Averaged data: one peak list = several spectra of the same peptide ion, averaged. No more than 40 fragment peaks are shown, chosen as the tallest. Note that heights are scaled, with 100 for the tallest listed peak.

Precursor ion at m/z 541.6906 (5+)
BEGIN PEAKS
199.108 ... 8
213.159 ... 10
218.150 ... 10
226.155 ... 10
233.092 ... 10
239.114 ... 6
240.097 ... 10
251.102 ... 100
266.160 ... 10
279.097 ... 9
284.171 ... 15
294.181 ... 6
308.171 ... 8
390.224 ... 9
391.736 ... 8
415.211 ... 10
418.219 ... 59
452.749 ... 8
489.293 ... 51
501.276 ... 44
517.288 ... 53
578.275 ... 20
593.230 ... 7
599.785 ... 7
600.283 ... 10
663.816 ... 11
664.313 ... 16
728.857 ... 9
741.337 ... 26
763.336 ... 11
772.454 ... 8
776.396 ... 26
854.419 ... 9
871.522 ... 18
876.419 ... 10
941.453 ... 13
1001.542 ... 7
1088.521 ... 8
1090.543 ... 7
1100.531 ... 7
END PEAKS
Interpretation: RGFGVPTLIAVHPENDPKGEGMAIAK
Posterior probability: 0.90
Molecular formula: C120H194N34O35S
Calculated monoisotopic mass: 2703.4167 Da
Taxon: Escherichia coli
Order not shown by the fragments: R1-G4, P6-H12, P13-D16, G19-I24, A25-K26
Fragment assignments:
BEGIN PEAKS
199.108 ... 8 none
213.159 ... 10 none
218.150 ... 10 y2
226.155 ... 10 none
233.092 ... 10 none
239.114 ... 6 none
240.097 ... 10 none
251.102 ... 100 none
266.160 ... 10 none
279.097 ... 9 none
284.171 ... 15 none
294.181 ... 6 none
308.171 ... 8 int. AVH
390.224 ... 9 a4
391.736 ... 8 none
415.211 ... 10 none
418.219 ... 59 b4
452.749 ... 8 y9++
489.293 ... 51 a5
501.276 ... 44 y10++
517.288 ... 53 b5
578.275 ... 20 none
593.230 ... 7 none
599.785 ... 7 none
600.283 ... 10 int. PKGEGM
663.816 ... 11 none
664.313 ... 16 none
728.857 ... 9 y14++
741.337 ... 26 none
763.336 ... 11 none
772.454 ... 8 none
776.396 ... 26 y8
854.419 ... 9 none
871.522 ... 18 none
876.419 ... 10 none
941.453 ... 13 none
1001.542 ... 7 y10
1088.521 ... 8 none
1090.543 ... 7 none
1100.531 ... 7 none
END PEAKS

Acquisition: The sample originates from Escherichia coli. Acquired with HCD fragmentation.